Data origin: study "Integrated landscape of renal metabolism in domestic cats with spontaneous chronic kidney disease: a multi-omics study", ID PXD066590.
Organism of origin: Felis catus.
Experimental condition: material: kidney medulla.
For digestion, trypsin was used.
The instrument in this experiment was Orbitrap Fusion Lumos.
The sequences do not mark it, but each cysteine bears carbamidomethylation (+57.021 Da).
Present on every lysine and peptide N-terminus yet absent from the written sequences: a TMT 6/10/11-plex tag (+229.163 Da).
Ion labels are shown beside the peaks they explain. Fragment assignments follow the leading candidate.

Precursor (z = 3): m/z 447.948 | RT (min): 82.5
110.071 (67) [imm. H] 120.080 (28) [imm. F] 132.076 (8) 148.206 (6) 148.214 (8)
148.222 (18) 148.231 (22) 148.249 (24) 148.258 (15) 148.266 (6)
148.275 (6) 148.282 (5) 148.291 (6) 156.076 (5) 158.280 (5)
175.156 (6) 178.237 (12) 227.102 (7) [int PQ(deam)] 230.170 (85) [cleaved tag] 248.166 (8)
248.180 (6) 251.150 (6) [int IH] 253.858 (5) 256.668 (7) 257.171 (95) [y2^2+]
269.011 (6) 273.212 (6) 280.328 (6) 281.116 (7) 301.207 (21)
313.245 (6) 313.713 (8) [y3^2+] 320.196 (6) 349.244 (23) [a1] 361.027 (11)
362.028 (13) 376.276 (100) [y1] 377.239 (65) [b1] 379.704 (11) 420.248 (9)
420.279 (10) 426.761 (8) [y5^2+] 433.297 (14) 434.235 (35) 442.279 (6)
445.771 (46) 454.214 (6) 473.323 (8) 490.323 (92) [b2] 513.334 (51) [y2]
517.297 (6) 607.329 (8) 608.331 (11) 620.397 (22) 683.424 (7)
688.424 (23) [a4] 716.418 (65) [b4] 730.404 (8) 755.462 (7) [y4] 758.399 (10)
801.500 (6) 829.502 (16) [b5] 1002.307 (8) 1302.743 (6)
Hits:
* FLPQ(deam)IHK	doubtful
* FLQ(deam)PIHK	doubtful